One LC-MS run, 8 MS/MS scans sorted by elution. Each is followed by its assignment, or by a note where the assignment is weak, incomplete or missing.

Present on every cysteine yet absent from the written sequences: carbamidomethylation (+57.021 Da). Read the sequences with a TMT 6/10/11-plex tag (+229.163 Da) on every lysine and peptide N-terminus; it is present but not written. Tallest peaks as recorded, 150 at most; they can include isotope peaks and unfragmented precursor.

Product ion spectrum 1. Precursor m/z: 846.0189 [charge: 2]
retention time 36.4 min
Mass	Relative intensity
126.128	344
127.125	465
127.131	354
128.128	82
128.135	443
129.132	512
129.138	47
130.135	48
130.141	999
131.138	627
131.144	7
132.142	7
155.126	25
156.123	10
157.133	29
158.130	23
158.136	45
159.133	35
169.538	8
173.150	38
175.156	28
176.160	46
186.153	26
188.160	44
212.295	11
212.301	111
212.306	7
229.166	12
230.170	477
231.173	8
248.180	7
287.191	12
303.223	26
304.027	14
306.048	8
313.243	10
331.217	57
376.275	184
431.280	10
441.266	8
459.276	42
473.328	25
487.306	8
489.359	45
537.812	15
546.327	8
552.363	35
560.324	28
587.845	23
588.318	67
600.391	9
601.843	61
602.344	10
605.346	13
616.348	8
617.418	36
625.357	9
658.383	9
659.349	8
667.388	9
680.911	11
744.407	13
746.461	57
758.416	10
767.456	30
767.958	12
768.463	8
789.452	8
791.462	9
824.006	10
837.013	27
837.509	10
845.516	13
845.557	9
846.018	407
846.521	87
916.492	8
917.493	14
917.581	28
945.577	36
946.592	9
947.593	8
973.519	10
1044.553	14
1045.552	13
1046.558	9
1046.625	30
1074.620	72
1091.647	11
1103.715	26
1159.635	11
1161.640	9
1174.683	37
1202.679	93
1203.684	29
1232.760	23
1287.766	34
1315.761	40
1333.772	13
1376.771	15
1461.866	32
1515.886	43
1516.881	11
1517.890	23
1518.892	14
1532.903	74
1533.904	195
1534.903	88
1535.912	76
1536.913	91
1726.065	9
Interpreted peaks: 376.28 -> y1; 489.36 -> y2; 617.42 -> y3; 746.46 -> y4; 1103.72 -> y5; 552.36 -> y5²⁺; 1232.76 -> y6; 680.91 -> y7²⁺; 331.22 -> b1; 459.28 -> b2; 588.32 -> b3; 945.58 -> b4; 1074.62 -> b5; 537.81 -> b5²⁺; 1202.68 -> b6; 601.84 -> b6²⁺; 1315.76 -> b7; 658.38 -> b7²⁺; 600.39 -> y3-NH3; 441.27 -> b2-H2O; 303.22 -> a1; 431.28 -> a2; 560.32 -> a3; 917.58 -> a4; 1046.63 -> a5; 1174.68 -> a6; 1287.77 -> a7; 837.01 -> p-H2O²⁺; 846.02 -> p²⁺; 616.35 -> internal EKE; 744.41 -> internal QEKE; 230.17 -> cleaved tag; 126.13 -> reporter ion; 127.13 -> reporter ion; 127.13 -> reporter ion; 128.13 -> reporter ion; 128.14 -> reporter ion; 129.13 -> reporter ion; 129.14 -> reporter ion; 130.14 -> reporter ion; 130.14 -> reporter ion; 131.14 -> reporter ion; 131.14 -> reporter ion; 132.14 -> reporter ion isotope; 231.17 -> cleaved tag isotope; 602.34 -> b6²⁺ isotope; 837.51 -> p-H2O²⁺ isotope; 846.52 -> p²⁺ isotope; 1203.68 -> b6 isotope
Sequence: TQEKEQIK
Match confidence: 99%
Next best: none in contention
Intensity explained: 80%
Bond coverage: 7 of 7

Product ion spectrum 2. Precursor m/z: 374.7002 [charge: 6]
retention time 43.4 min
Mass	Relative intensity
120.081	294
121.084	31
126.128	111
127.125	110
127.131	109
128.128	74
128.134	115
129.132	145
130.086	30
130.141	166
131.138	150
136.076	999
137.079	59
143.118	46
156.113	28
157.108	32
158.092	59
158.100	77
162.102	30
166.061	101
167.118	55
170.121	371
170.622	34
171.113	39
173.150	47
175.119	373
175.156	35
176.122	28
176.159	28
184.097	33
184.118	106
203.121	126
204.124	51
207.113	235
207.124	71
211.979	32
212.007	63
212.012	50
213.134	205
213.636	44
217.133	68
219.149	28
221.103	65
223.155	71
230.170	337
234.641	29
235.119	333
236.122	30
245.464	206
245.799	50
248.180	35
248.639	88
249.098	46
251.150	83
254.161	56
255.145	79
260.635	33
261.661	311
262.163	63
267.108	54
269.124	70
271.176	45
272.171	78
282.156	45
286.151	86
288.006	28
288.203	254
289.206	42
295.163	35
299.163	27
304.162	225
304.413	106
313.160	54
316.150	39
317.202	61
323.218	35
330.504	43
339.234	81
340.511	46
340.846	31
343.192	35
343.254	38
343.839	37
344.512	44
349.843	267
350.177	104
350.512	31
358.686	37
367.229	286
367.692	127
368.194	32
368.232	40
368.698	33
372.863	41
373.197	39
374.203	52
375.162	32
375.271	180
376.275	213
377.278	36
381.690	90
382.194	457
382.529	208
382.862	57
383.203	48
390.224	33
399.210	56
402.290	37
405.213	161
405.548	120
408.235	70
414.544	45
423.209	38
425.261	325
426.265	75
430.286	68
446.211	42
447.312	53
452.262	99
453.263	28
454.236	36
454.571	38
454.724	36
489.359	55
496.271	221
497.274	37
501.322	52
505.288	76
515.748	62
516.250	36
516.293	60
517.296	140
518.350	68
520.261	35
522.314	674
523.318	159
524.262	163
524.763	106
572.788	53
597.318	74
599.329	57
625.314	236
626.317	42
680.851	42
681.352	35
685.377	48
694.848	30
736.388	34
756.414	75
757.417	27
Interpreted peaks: 175.12 -> y1; 288.20 -> y2; 425.26 -> y3; 213.13 -> y3²⁺; 522.31 -> y4; 261.66 -> y4²⁺; 685.38 -> y5; 343.19 -> y5²⁺; 756.41 -> y6; 367.23 -> b1; 184.12 -> b1²⁺; 496.27 -> b2; 248.64 -> b2²⁺; 625.31 -> b3; 313.16 -> b3²⁺; 381.69 -> b4²⁺; 446.21 -> b5²⁺; 524.26 -> b6²⁺; 349.84 -> b6³⁺; 572.79 -> b7²⁺; 382.19 -> b7³⁺; 414.54 -> b8³⁺; 694.85 -> b9²⁺; 157.11 -> y1-H2O; 158.09 -> y1-NH3; 271.18 -> y2-NH3; 408.24 -> y3-NH3; 505.29 -> y4-NH3; 515.75 -> b6-NH3²⁺; 339.23 -> a1; 597.32 -> a3; 143.12 -> internal VA-CO; 171.11 -> internal VA; 207.12 -> internal PH-CO; 223.16 -> internal HL-CO; 235.12 -> internal PH; 249.10 -> internal EH-H2O; 251.15 -> internal HL; 254.16 -> internal RP; 267.11 -> internal EH; 286.15 -> internal ER; 383.20 -> internal ERP; 423.21 -> internal HER; 520.26 -> internal HERP; 120.08 -> Imm-F; 136.08 -> Imm-Y; 230.17 -> cleaved tag; 126.13 -> reporter ion; 127.13 -> reporter ion; 127.13 -> reporter ion; 128.13 -> reporter ion; 128.13 -> reporter ion; 129.13 -> reporter ion; 130.14 -> reporter ion; 131.14 -> reporter ion; 121.08 -> Imm-F isotope; 137.08 -> Imm-Y isotope; 176.12 -> y1 isotope; 213.64 -> y3²⁺ isotope; 236.12 -> internal PH isotope; 262.16 -> y4²⁺ isotope; 289.21 -> y2 isotope; 350.18 -> b6³⁺ isotope; 350.51 -> b6³⁺ 2nd isotope; 368.23 -> b1 isotope; 382.53 -> b7³⁺ isotope; 382.86 -> b7³⁺ 2nd isotope; 426.27 -> y3 isotope; 497.27 -> b2 isotope; 516.25 -> b6-NH3²⁺ isotope; 523.32 -> y4 isotope; 524.76 -> b6²⁺ isotope; 626.32 -> b3 isotope; 757.42 -> y6 isotope
Sequence: HEEHERPPFVAYPHLR
Match confidence: 99%
Next best: none in contention
Intensity explained: 66%
Bond coverage: 15 of 15

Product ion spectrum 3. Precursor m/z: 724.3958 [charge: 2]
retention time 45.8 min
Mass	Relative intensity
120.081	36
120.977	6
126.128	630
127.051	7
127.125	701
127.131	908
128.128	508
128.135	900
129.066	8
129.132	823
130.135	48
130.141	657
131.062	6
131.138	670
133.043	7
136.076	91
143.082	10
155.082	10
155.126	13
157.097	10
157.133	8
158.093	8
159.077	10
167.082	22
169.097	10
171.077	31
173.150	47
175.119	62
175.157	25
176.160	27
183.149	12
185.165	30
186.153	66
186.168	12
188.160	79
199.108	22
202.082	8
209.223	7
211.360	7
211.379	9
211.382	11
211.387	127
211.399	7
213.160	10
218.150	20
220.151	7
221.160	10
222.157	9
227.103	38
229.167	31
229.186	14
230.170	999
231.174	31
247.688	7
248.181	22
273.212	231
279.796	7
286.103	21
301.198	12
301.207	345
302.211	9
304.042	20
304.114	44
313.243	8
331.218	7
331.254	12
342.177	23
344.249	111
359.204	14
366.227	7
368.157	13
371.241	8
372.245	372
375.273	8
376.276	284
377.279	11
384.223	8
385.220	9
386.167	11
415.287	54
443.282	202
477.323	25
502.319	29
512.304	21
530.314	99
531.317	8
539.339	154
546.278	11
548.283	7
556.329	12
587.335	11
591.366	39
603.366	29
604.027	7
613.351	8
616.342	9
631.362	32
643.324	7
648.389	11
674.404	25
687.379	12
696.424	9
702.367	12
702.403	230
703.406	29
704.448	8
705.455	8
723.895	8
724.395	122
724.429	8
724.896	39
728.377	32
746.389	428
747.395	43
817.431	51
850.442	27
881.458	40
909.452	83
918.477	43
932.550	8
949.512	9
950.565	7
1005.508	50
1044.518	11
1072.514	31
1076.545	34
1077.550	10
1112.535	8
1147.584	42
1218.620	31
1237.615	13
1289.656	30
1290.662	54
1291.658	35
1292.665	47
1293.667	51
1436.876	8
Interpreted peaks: 376.28 -> y1; 539.34 -> y2; 702.40 -> y3; 817.43 -> y4; 918.48 -> y5; 1005.51 -> y6; 1076.55 -> y7; 1147.58 -> y8; 301.21 -> b1; 372.25 -> b2; 443.28 -> b3; 530.31 -> b4; 631.36 -> b5; 746.39 -> b6; 909.45 -> b7; 1072.51 -> b8; 512.30 -> b4-H2O; 613.35 -> b5-H2O; 728.38 -> b6-H2O; 273.21 -> a1; 344.25 -> a2; 415.29 -> a3; 502.32 -> a4; 603.37 -> a5; 881.46 -> a7; 1044.52 -> a8; 724.40 -> p²⁺; 143.08 -> internal AA; 159.08 -> internal AS; 286.10 -> internal STD-H2O; 304.11 -> internal STD; 136.08 -> Imm-Y; 230.17 -> cleaved tag; 126.13 -> reporter ion; 127.13 -> reporter ion; 127.13 -> reporter ion; 128.13 -> reporter ion; 128.14 -> reporter ion; 129.13 -> reporter ion; 130.14 -> reporter ion; 130.14 -> reporter ion; 131.14 -> reporter ion; 231.17 -> cleaved tag isotope; 302.21 -> b1 isotope; 377.28 -> y1 isotope; 531.32 -> b4 isotope; 703.41 -> y3 isotope; 724.90 -> p²⁺ isotope; 747.40 -> b6 isotope; 1077.55 -> y7 isotope
Sequence: AAASTDYYK
Match confidence: 99%
Next best: none in contention
Intensity explained: 86%
Bond coverage: 8 of 8

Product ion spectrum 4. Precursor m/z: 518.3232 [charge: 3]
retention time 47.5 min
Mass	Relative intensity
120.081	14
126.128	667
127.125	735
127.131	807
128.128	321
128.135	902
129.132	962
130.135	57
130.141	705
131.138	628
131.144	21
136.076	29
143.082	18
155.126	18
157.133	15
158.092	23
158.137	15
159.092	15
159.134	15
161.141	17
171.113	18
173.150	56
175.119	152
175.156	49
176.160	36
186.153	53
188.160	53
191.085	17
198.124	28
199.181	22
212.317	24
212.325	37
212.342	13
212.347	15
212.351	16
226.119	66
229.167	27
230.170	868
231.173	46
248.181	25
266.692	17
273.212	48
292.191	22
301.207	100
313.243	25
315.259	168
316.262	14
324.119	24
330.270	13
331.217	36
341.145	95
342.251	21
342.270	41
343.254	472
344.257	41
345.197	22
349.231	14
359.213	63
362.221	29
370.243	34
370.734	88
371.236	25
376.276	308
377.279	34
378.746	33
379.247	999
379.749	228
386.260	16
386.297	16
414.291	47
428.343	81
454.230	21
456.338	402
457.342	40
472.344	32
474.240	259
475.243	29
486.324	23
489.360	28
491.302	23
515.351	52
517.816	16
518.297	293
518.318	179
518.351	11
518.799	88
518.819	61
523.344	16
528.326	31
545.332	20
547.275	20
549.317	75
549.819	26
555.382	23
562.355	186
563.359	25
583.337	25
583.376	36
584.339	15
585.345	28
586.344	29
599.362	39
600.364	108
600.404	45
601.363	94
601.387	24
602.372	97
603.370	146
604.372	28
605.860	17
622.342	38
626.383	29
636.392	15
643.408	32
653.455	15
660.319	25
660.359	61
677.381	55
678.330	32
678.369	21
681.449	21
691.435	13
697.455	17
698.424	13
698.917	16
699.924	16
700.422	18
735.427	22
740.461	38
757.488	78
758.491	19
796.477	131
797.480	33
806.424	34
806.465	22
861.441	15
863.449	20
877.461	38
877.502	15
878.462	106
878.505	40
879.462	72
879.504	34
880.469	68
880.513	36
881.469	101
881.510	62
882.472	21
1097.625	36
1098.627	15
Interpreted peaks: 175.12 -> y1; 266.69 -> y2²⁺; 757.49 -> y4; 379.25 -> y4²⁺; 1097.63 -> y7; 549.32 -> y7²⁺; 605.86 -> y8²⁺; 343.25 -> b1; 456.34 -> b2; 681.45 -> b4; 796.48 -> b5; 158.09 -> y1-NH3; 515.35 -> y2-NH3; 643.41 -> y3-NH3; 740.46 -> y4-NH3; 370.73 -> y4-NH3²⁺; 315.26 -> a1; 428.34 -> a2; 653.46 -> a4; 341.15 -> internal PQD; 454.23 -> internal LPQD; 583.38 -> internal PQK; 230.17 -> cleaved tag; 126.13 -> reporter ion; 127.13 -> reporter ion; 127.13 -> reporter ion; 128.13 -> reporter ion; 128.14 -> reporter ion; 129.13 -> reporter ion; 130.14 -> reporter ion; 130.14 -> reporter ion; 131.14 -> reporter ion; 131.14 -> reporter ion; 231.17 -> cleaved tag isotope; 316.26 -> a1 isotope; 344.26 -> b1 isotope; 371.24 -> y4-NH3²⁺ isotope; 379.75 -> y4²⁺ isotope; 457.34 -> b2 isotope; 549.82 -> y7²⁺ isotope; 758.49 -> y4 isotope; 797.48 -> b5 isotope; 1098.63 -> y7 isotope
Sequence: LLPQDPQKR
Match confidence: 99%
Next best: none in contention
Intensity explained: 68%
Bond coverage: 6 of 8

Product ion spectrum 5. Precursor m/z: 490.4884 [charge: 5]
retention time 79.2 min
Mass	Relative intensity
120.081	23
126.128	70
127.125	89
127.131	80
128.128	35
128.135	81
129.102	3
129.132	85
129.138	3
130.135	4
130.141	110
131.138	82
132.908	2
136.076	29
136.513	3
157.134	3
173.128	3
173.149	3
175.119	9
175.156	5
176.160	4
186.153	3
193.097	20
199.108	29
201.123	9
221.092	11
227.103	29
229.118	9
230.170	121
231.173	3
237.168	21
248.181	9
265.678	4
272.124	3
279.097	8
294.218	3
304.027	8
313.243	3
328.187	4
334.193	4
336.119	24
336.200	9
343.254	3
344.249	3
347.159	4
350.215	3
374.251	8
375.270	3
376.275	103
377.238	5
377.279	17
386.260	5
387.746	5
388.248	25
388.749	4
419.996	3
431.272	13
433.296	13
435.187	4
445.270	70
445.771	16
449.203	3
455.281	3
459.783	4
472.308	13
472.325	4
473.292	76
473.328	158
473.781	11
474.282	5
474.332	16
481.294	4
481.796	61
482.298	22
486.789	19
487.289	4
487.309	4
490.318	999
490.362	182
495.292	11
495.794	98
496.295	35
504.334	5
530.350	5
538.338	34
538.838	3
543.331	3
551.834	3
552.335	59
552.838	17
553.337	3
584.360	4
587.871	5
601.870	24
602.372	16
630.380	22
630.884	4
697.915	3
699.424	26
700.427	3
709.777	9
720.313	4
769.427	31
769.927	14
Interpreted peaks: 376.28 -> y1; 473.33 -> y2; 237.17 -> y2²⁺; 699.42 -> y4; 350.22 -> y4²⁺; 294.22 -> b1²⁺; 388.25 -> b3²⁺; 445.27 -> b4²⁺; 495.79 -> b5²⁺; 552.34 -> b6²⁺; 601.87 -> b7²⁺; 630.38 -> b8²⁺; 769.43 -> b10²⁺; 584.36 -> y3-H2O; 486.79 -> b5-H2O²⁺; 543.33 -> b6-H2O²⁺; 193.10 -> internal GY-CO; 199.11 -> internal PE-CO; 201.12 -> internal DL-CO; 221.09 -> internal GY; 227.10 -> internal PE; 229.12 -> internal DL; 279.10 -> internal YD; 328.19 -> internal DLV; 336.12 -> internal GYD; 435.19 -> internal VGYD; 449.20 -> internal GYDL; 136.08 -> Imm-Y; 230.17 -> cleaved tag; 126.13 -> reporter ion; 127.13 -> reporter ion; 127.13 -> reporter ion; 128.13 -> reporter ion; 128.14 -> reporter ion; 129.13 -> reporter ion; 129.14 -> reporter ion; 130.14 -> reporter ion; 130.14 -> reporter ion; 131.14 -> reporter ion; 231.17 -> cleaved tag isotope; 377.28 -> y1 isotope; 388.75 -> b3²⁺ isotope; 445.77 -> b4²⁺ isotope; 474.33 -> y2 isotope; 487.29 -> b5-H2O²⁺ isotope; 496.30 -> b5²⁺ isotope; 552.84 -> b6²⁺ isotope; 553.34 -> b6²⁺ 2nd isotope; 602.37 -> b7²⁺ isotope; 630.88 -> b8²⁺ isotope; 700.43 -> y4 isotope; 769.93 -> b10²⁺ isotope
Sequence: KGMNTLVGYDLVPEPK
Match confidence: 99%
Next best: none in contention
Intensity explained: 52%
Bond coverage: 11 of 15

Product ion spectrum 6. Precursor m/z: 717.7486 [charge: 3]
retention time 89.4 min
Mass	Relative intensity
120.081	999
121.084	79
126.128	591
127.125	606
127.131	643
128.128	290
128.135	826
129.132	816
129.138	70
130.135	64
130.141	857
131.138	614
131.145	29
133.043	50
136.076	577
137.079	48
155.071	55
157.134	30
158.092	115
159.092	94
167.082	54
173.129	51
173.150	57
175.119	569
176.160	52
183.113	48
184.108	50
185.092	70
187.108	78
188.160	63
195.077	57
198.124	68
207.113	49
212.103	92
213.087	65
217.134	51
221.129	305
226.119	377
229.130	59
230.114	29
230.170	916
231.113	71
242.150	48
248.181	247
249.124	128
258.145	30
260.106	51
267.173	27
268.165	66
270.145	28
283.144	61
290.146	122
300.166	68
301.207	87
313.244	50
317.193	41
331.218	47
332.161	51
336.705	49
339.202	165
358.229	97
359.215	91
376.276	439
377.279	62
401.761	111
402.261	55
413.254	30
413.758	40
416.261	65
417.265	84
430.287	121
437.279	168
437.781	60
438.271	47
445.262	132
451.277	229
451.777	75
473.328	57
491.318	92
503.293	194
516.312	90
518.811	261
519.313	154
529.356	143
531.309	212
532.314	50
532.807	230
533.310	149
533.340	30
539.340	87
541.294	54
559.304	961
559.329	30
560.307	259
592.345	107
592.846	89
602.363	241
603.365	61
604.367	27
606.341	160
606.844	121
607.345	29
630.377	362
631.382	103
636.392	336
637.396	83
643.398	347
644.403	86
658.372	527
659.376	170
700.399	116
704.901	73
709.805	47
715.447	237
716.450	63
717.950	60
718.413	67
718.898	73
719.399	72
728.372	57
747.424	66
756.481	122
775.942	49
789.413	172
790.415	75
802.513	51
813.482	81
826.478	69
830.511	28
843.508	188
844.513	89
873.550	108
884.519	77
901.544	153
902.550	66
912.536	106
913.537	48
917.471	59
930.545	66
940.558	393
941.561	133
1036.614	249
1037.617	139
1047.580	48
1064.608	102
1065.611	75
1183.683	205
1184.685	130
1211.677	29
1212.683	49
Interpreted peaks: 175.12 -> y1; 317.19 -> y3; 416.26 -> y4; 503.29 -> y5; 602.36 -> y6; 715.45 -> y7; 358.23 -> y7²⁺; 843.51 -> y8; 940.56 -> y9; 533.34 -> b2; 267.17 -> b2²⁺; 359.22 -> b4²⁺; 830.51 -> b5; 901.54 -> b6; 451.28 -> b6²⁺; 1064.61 -> b7; 532.81 -> b7²⁺; 1211.68 -> b8; 606.34 -> b8²⁺; 158.09 -> y1-NH3; 229.13 -> y2-NH3; 300.17 -> y3-NH3; 826.48 -> y8-NH3; 413.25 -> y8-H2O²⁺; 516.31 -> b2-NH3; 700.40 -> b4-NH3; 813.48 -> b5-NH3; 884.52 -> b6-NH3; 1047.58 -> b7-NH3; 802.51 -> a5; 873.55 -> a6; 1036.61 -> a7; 1183.68 -> a8; 242.15 -> internal VAA; 258.15 -> internal SVA; 339.20 -> internal PQI; 438.27 -> internal PQIV; 120.08 -> Imm-F; 136.08 -> Imm-Y; 230.17 -> cleaved tag; 126.13 -> reporter ion; 127.13 -> reporter ion; 127.13 -> reporter ion; 128.13 -> reporter ion; 128.14 -> reporter ion; 129.13 -> reporter ion; 129.14 -> reporter ion; 130.14 -> reporter ion; 130.14 -> reporter ion; 131.14 -> reporter ion; 131.15 -> reporter ion; 121.08 -> Imm-F isotope; 137.08 -> Imm-Y isotope; 451.78 -> b6²⁺ isotope; 533.31 -> b7²⁺ isotope; 603.37 -> y6 isotope; 604.37 -> y6 2nd isotope; 606.84 -> b8²⁺ isotope; 607.35 -> b8²⁺ 2nd isotope; 716.45 -> y7 isotope; 844.51 -> y8 isotope; 902.55 -> b6 isotope; 941.56 -> y9 isotope; 1037.62 -> a7 isotope; 1065.61 -> b7 isotope; 1184.69 -> a8 isotope
Sequence: FRPSIAYFPQIVSVAAR
Match confidence: 99%
Next best: none in contention
Intensity explained: 58%
Bond coverage: 13 of 16

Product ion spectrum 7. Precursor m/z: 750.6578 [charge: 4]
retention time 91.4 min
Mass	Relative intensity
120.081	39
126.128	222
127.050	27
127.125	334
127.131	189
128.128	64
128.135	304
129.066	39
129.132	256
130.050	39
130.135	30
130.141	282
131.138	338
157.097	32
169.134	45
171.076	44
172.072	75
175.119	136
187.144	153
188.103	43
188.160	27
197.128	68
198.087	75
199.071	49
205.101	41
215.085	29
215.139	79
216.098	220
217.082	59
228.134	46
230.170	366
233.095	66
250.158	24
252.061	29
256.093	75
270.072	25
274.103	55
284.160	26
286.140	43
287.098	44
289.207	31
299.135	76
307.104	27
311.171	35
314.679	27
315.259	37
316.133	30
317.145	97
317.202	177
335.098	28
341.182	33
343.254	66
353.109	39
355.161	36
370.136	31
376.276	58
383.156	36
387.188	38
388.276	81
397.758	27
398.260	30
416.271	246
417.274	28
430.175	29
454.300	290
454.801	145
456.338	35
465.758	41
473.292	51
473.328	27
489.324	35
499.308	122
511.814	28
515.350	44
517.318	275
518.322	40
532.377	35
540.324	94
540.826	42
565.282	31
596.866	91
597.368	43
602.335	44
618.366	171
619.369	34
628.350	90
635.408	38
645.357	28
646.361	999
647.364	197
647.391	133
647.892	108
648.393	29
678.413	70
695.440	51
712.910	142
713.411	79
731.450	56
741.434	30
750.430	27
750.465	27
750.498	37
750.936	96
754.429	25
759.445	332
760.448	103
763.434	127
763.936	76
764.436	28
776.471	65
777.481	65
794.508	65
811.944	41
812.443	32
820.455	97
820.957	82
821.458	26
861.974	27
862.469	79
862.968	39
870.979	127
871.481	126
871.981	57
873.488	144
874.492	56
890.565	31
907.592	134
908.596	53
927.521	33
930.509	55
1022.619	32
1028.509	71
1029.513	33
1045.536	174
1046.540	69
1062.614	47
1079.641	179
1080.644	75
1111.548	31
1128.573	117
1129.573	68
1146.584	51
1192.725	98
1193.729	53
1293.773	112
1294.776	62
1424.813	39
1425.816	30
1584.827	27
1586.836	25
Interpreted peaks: 175.12 -> y1; 532.38 -> y2; 695.44 -> y3; 794.51 -> y4; 397.76 -> y4²⁺; 907.59 -> y5; 454.30 -> y5²⁺; 1022.62 -> y6; 511.81 -> y6²⁺; 1079.64 -> y7; 540.32 -> y7²⁺; 1192.73 -> y8; 596.87 -> y8²⁺; 1293.77 -> y9; 647.39 -> y9²⁺; 1424.81 -> y10; 712.91 -> y10²⁺; 763.43 -> y11²⁺; 820.46 -> y12²⁺; 870.98 -> y13²⁺; 927.52 -> y14²⁺; 317.20 -> b1; 416.27 -> b2; 517.32 -> b3; 646.36 -> b4; 759.45 -> b5; 873.49 -> b6; 930.51 -> b7; 1045.54 -> b8; 1146.58 -> b9; 515.35 -> y2-NH3; 678.41 -> y3-NH3; 890.57 -> y5-NH3; 1062.61 -> y7-NH3; 754.43 -> y11-H2O²⁺; 811.94 -> y12-NH3²⁺; 861.97 -> y13-H2O²⁺; 862.47 -> y13-NH3²⁺; 398.26 -> b2-H2O; 499.31 -> b3-H2O; 628.35 -> b4-H2O; 741.43 -> b5-H2O; 1028.51 -> b8-NH3; 1128.57 -> b9-H2O; 289.21 -> a1; 388.28 -> a2; 489.32 -> a3; 618.37 -> a4; 731.45 -> a5; 172.07 -> internal NG; 187.14 -> internal TI-CO; 188.10 -> internal TN-CO; 197.13 -> internal TI-H2O; 198.09 -> internal TN-H2O; 199.07 -> internal DT-H2O; 205.10 -> internal TM-CO; 215.09 -> internal TM-H2O; 215.14 -> internal TI; 216.10 -> internal TN; 217.08 -> internal DT; 228.13 -> internal LN; 233.10 -> internal TM; 256.09 -> internal GDT-H2O; 274.10 -> internal GDT; 286.14 -> internal LGD; 287.10 -> internal NGD; 299.14 -> internal TNT-H2O; 317.15 -> internal TNT; 387.19 -> internal GDTI; 230.17 -> cleaved tag; 126.13 -> reporter ion; 127.13 -> reporter ion; 127.13 -> reporter ion; 128.13 -> reporter ion; 128.14 -> reporter ion; 129.13 -> reporter ion; 130.14 -> reporter ion; 130.14 -> reporter ion; 131.14 -> reporter ion; 417.27 -> b2 isotope; 454.80 -> y5²⁺ isotope; 518.32 -> b3 isotope; 540.83 -> y7²⁺ isotope; 597.37 -> y8²⁺ isotope; 619.37 -> a4 isotope; 647.36 -> b4 isotope; 647.89 -> y9²⁺ isotope; 648.39 -> y9²⁺ 2nd isotope; 713.41 -> y10²⁺ isotope; 760.45 -> b5 isotope; 763.94 -> y11²⁺ isotope; 764.44 -> y11²⁺ 2nd isotope; 812.44 -> y12-NH3²⁺ isotope; 820.96 -> y12²⁺ isotope; 821.46 -> y12²⁺ 2nd isotope; 862.97 -> y13-NH3²⁺ isotope; 871.48 -> y13²⁺ isotope; 871.98 -> y13²⁺ 2nd isotope; 874.49 -> b6 isotope; 908.60 -> y5 isotope; 1029.51 -> b8-NH3 isotope; 1046.54 -> b8 isotope; 1080.64 -> y7 isotope; 1129.57 -> b9-H2O isotope; 1193.73 -> y8 isotope; 1294.78 -> y9 isotope; 1425.82 -> y10 isotope
Sequence: SVTELNGDTITNTMTLGDIVYKR
Match confidence: 99%
Next best: none in contention
Intensity explained: 88%
Bond coverage: 22 of 22

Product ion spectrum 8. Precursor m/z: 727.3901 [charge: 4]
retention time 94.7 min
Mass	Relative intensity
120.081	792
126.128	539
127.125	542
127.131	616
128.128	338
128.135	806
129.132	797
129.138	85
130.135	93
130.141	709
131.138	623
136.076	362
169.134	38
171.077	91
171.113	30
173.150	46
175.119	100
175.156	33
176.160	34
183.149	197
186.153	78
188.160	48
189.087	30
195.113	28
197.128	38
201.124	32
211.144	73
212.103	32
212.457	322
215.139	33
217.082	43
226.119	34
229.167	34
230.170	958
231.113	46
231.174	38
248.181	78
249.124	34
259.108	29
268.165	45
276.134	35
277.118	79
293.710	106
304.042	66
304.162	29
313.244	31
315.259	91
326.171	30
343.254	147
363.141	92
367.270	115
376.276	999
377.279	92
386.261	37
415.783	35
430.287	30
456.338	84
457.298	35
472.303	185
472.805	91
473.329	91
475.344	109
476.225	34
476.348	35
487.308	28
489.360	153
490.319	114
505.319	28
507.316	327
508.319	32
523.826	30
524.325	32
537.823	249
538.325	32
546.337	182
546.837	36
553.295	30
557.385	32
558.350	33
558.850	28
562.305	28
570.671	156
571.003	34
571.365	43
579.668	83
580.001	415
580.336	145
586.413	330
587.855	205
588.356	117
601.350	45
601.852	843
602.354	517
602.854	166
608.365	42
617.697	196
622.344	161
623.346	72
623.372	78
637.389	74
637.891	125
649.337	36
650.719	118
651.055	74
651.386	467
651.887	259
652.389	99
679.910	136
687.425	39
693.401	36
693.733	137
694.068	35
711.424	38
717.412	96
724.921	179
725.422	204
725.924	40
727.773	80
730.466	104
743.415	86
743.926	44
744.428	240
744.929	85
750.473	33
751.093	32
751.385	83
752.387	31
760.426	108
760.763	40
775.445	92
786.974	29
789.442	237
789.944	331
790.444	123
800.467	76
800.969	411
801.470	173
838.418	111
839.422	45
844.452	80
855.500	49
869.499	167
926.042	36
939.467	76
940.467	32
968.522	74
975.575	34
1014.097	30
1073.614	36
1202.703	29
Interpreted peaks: 376.28 -> y1; 507.32 -> y2; 622.34 -> y3; 751.39 -> y4; 838.42 -> y5; 343.25 -> b1; 472.30 -> b4²⁺; 1073.61 -> b5-NH3; 315.26 -> a1; 601.35 -> internal KEN; 120.08 -> Imm-F; 230.17 -> cleaved tag; 126.13 -> reporter ion; 127.13 -> reporter ion; 127.13 -> reporter ion; 128.13 -> reporter ion; 128.14 -> reporter ion; 129.13 -> reporter ion; 129.14 -> reporter ion; 130.14 -> reporter ion; 130.14 -> reporter ion; 131.14 -> reporter ion; 231.17 -> cleaved tag isotope; 377.28 -> y1 isotope; 472.81 -> b4²⁺ isotope; 508.32 -> y2 isotope; 623.35 -> y3 isotope; 752.39 -> y4 isotope; 839.42 -> y5 isotope
Sequence: IKENM[+15.9949]QVFEFQLSSEDMK
Match confidence: 75%
Next best: IKENMQVFEFQLSSEDM[+15.9949]K (15%)

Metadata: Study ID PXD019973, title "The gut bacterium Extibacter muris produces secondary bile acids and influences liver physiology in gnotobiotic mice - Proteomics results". The biological material was derived from Mus musculus. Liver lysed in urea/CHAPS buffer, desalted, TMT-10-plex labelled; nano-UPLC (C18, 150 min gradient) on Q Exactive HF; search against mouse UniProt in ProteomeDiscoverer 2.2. Conditions of this sample: material: liver. The proteins had been digested by trypsin. Source instrument: Q Exactive HF.